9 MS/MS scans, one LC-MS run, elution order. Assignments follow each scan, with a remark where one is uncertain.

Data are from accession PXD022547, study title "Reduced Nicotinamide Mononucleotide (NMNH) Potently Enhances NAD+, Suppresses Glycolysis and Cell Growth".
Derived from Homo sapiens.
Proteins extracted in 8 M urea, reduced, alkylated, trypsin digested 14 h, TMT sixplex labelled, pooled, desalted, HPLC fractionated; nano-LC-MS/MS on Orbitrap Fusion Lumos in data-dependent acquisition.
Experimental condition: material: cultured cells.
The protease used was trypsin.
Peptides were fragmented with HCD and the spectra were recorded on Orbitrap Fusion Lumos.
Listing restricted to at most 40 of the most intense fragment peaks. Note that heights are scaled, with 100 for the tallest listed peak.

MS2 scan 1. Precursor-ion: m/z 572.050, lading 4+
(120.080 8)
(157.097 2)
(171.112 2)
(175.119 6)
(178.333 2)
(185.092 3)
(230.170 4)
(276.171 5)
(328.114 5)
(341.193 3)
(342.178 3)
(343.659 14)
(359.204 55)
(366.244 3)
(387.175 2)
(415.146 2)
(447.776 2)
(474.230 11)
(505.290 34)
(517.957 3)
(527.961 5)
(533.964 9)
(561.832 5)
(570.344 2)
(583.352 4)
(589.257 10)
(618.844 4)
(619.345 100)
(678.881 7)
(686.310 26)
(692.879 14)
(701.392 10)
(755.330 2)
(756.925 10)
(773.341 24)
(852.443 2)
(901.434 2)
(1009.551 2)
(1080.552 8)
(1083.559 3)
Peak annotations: 120.080 = imm F | 157.097 = int(SP-CO) | 175.119 = y1 | 185.092 = int(SP) | 230.170 = whole tag | 328.114 = int(PDD) | 341.193 = y3-H2O | 342.178 = y3-NH3 | 343.659 = y6++ | 359.204 = y3 | 387.175 = y7++ | 415.146 = int(SPDD) | 474.230 = y4 | 533.964 = b10+++ | 589.257 = y5 | 686.310 = y6 | 755.330 = y7-H2O | 756.925 = b9++ | 773.341 = y7
First choice: SGK(tmt)YDLDFK(tmt)SPDDPSR
Match probability: 90%
Intensity explained: 48%
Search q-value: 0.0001

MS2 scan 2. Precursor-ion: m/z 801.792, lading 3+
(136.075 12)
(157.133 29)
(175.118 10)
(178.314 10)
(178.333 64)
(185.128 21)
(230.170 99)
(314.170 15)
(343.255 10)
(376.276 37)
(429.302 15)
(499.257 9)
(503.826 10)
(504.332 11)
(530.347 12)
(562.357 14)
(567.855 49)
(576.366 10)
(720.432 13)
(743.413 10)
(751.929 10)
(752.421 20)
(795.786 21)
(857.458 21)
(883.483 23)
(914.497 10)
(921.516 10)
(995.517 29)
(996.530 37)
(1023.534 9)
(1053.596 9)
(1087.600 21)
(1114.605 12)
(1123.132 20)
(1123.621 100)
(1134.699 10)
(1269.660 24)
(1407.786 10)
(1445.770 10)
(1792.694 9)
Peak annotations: 136.075 = imm Y | 230.170 = whole tag | 376.276 = y1 | 429.302 = b2 | 503.826 = y4++ | 504.332 = y4++ iso1 | 562.357 = y2 | 567.855 = y5++ | 576.366 = b3 | 720.432 = b5 | 751.929 = y9-H2O++ | 752.421 = y9-NH3++ | 795.786 = prec-H2O+++ | 883.483 = b6 | 914.497 = y12++ | 921.516 = b13++ | 1053.596 = b8 | 1134.699 = y5 | 1269.660 = b10 | 1407.786 = y8
First choice: K(tmt)AFSGYLGTDQSK(tmt)WK(tmt)
Match probability: 85%
Other possibilities: (tmt)-KAFSGYLGTDQSK(tmt)WK(tmt), probability 10%
Localization is not certain.
Intensity explained: 48%
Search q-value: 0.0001

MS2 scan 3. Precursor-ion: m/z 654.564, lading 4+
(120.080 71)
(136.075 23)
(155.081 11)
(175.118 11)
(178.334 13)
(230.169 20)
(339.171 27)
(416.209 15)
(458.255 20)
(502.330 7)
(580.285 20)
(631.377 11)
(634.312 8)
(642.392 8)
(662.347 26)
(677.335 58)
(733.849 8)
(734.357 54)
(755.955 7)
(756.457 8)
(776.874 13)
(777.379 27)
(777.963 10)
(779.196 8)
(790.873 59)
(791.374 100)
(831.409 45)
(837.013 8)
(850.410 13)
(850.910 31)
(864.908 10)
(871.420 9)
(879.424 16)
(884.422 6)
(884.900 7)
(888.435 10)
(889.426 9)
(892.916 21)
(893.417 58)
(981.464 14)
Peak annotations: 120.080 = imm F | 155.081 = int(GP) | 175.118 = y1 | 230.169 = whole tag | 339.171 = y6++ | 416.209 = y8++ | 458.255 = b3 | 580.285 = y5 | 662.347 = b5 | 677.335 = y6 | 733.849 = b14++ | 734.357 = y7 | 790.873 = b15++ | 791.374 = b15++ iso1 | 831.409 = y8 | 888.435 = y9 | 892.916 = b17++ | 981.464 = b8
First choice: (tmt)-GGNFGFGDSR(me)GGGGNFGPGPGSNFR
Match probability: 35%

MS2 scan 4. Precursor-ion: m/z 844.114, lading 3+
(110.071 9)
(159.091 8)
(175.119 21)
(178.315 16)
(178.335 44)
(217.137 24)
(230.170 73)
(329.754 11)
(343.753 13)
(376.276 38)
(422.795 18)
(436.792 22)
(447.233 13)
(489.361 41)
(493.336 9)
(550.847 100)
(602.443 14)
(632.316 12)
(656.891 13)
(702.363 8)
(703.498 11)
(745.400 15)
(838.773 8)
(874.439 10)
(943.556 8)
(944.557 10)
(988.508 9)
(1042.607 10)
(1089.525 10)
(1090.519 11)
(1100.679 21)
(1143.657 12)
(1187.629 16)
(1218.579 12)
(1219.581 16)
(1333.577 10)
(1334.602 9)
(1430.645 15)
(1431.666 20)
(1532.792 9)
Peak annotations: 159.091 = imm W | 175.119 = y1 | 230.170 = whole tag | 343.753 = b2++ | 436.792 = b3++ | 447.233 = y4 | 493.336 = b4++ | 550.847 = b5++ | 632.316 = y6 | 656.891 = b7++ | 745.400 = y7 | 874.439 = y8 | 1089.525 = y10 | 1090.519 = y10 iso1 | 1100.679 = b5 | 1218.579 = y11 | 1219.581 = y11 iso1 | 1333.577 = y12 | 1430.645 = y13
First choice: (tmt)-K(tmt)VWLDPN(deam)ETNEIANANSR
Match probability: 98%
Intensity explained: 54%
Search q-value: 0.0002

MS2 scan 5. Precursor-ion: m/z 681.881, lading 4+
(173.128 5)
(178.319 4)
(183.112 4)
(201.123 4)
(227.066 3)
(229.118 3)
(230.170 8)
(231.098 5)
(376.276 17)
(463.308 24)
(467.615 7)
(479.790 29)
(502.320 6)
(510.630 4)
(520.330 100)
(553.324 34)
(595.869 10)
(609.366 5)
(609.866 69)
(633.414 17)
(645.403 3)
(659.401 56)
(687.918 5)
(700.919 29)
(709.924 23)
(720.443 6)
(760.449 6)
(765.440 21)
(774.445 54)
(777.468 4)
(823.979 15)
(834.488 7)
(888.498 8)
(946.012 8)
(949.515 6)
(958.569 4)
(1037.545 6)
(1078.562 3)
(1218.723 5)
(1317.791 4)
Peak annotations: 173.128 = int(VT-CO) | 183.112 = int(VT-H2O) | 201.123 = int(VT) | 229.118 = int(EV) | 230.170 = whole tag | 231.098 = int(TE) | 376.276 = y1 | 463.308 = y2 | 479.790 = b5++ | 502.320 = y3-H2O | 520.330 = y3 | 553.324 = b6++ | 609.866 = b7++ | 633.414 = y4 | 659.401 = b8++ | 700.919 = b9-H2O++ | 709.924 = b9++ | 720.443 = y5 | 765.440 = b10-H2O++ | 774.445 = b10++ | 777.468 = y6 | 823.979 = b11++ | 834.488 = y7 | 888.498 = b12++ | 946.012 = b13++ | 949.515 = y8 | 958.569 = b5 | 1037.545 = b16-H2O++ | 1078.562 = y9 | 1218.723 = b7 | 1317.791 = b8
First choice: (tmt)-QK(tmt)GADFLVTEVEN(deam)GGSLGSK(tmt)
Match probability: 99%
Intensity explained: 93%
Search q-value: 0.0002

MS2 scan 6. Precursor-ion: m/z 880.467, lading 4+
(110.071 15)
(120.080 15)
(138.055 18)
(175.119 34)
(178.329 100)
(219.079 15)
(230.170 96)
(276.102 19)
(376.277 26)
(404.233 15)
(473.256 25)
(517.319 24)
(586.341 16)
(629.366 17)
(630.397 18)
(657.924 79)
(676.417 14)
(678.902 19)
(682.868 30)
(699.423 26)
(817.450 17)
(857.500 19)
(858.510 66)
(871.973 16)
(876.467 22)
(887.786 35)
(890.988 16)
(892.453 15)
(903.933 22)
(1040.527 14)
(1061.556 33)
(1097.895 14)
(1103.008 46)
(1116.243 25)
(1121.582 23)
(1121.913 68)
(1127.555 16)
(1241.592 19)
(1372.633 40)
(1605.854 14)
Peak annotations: 175.119 = y1 | 230.170 = whole tag | 404.233 = b2 | 517.319 = b3 | 630.397 = b4 | 657.924 = b8++ | 682.868 = y9++ | 858.510 = b6 | 887.786 = y18+++ | 903.933 = y13++ | 1103.008 = y16++
First choice: (tmt)-SSILLDVK(tmt)PWDD(-h2o)ETDMAK(tmt)LEEC(cam)VR
Match probability: 15%
Other possibilities: (tmt)-SSILLDVK(tmt)PWDDETD(-h2o)MAK(tmt)LEEC(cam)VR, probability 15%; (tmt)-SSILLDVK(tmt)PWDDET(-h2o)DMAK(tmt)LEEC(cam)VR, probability 10%
Localization is not certain.

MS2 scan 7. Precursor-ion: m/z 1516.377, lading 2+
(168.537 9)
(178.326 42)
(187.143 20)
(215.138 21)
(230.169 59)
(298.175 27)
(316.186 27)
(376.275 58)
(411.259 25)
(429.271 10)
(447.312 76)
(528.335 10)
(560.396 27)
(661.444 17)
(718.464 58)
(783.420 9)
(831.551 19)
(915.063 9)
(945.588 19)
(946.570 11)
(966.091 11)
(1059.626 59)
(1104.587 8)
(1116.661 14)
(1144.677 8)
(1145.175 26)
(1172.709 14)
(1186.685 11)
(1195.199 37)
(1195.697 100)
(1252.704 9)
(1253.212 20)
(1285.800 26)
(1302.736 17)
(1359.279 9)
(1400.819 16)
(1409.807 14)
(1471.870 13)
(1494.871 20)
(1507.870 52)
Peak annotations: 187.143 = a2 | 215.138 = b2 | 230.169 = whole tag | 298.175 = b3-H2O | 316.186 = b3 | 376.275 = y1 | 411.259 = b4-H2O | 429.271 = b4 | 447.312 = y2 | 528.335 = b5 | 560.396 = y3 | 661.444 = y4 | 718.464 = y5 | 783.420 = b8-H2O | 831.551 = y6 | 915.063 = y13++ | 945.588 = y7 | 1059.626 = y8 | 1144.677 = y18++ | 1172.709 = y9 | 1186.685 = y19-NH3++ | 1195.199 = y19++ | 1195.697 = y19++ iso1 | 1252.704 = y20++ | 1253.212 = y20++ iso1 | 1285.800 = y10 | 1400.819 = y11 | 1471.870 = y12 | 1507.870 = prec-NH3++
First choice: TLTIVDTGIGMTK(tmt)ADLINNLGTIAK(tmt)
Match probability: 50%
Other possibilities: TLTLVDTGIGMTK(tmt)ADLINNLGTIAK(tmt), probability 50%
These differ only by I and L, which have the same mass.

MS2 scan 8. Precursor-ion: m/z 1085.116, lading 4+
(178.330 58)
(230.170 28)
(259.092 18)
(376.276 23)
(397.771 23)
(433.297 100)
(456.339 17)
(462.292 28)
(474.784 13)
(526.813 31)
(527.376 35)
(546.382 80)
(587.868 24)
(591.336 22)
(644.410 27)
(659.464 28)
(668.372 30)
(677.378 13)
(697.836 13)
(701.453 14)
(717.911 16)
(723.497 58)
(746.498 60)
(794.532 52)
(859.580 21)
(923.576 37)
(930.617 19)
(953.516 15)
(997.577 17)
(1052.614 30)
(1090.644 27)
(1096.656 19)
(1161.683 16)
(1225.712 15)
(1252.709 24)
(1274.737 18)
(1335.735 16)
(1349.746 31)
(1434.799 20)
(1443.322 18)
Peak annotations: 230.170 = whole tag | 259.092 = int(EE) | 376.276 = y1 | 433.297 = y2 | 456.339 = b2 | 527.376 = b3 | 546.382 = y3 | 659.464 = y4 | 723.497 = b5 | 746.498 = y5 | 794.532 = b6 | 859.580 = y6 | 923.576 = b7 | 930.617 = y7 | 1052.614 = b8 | 1090.644 = y8 | 1161.683 = y9 | 1252.709 = b10 | 1274.737 = b20++ | 1335.735 = b11-H2O | 1349.746 = y11 | 1434.799 = b12-H2O | 1443.322 = y24++
First choice: (tmt)-LIAPVAEEEATVPN(deam)NK(tmt)ITVVGVGQVGMAC(cam)AISILGK(tmt)
Match probability: 45%
Other possibilities: (tmt)-LIAPVAEEEATVPNN(deam)K(tmt)ITVVGVGQVGMAC(cam)AISILGK(tmt), probability 45%
Localization is not certain.

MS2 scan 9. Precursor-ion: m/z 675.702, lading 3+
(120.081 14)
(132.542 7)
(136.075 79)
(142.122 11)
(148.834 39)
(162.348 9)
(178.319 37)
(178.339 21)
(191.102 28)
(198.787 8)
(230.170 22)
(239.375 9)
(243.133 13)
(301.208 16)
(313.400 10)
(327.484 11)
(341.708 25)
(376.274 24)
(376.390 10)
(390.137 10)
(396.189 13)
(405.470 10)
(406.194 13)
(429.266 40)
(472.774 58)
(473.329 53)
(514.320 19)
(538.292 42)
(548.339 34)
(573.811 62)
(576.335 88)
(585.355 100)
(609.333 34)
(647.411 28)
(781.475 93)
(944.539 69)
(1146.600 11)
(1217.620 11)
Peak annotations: 136.075 = imm Y | 191.102 = y2 | 230.170 = whole tag | 406.194 = int(LEY) | 514.320 = b4 | 585.355 = b5 | 781.475 = b7 | 944.539 = b8
First choice: (tmt)-VGAGAPVYMAAVLEYLTA
Match probability: 90%
Intensity explained: 36%
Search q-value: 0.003
Termini: one end was not made by the enzyme